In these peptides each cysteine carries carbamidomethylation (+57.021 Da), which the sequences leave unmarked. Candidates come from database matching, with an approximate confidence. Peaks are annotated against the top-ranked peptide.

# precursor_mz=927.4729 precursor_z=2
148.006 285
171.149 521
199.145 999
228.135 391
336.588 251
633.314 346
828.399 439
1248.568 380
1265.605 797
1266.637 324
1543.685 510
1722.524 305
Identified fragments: {"199.145": "b2", "1265.605": "y11", "171.149": "a2", "828.399": "y14²⁺", "228.135": "int. IN", "1248.568": "y11-NH3", "633.314": "y6"}
Top candidate: VVINYFNNEKDANSVK - 0.60
Neutral mass: 1852.931 Da

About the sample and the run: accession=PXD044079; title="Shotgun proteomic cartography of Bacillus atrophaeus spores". This one is from Bacillus atrophaeus ATCC 9372. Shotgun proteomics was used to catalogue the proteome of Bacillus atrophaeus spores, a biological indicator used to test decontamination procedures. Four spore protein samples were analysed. The enzyme used for digestion was trypsin. Tandem mass spectra were obtained on Q Exactive HF.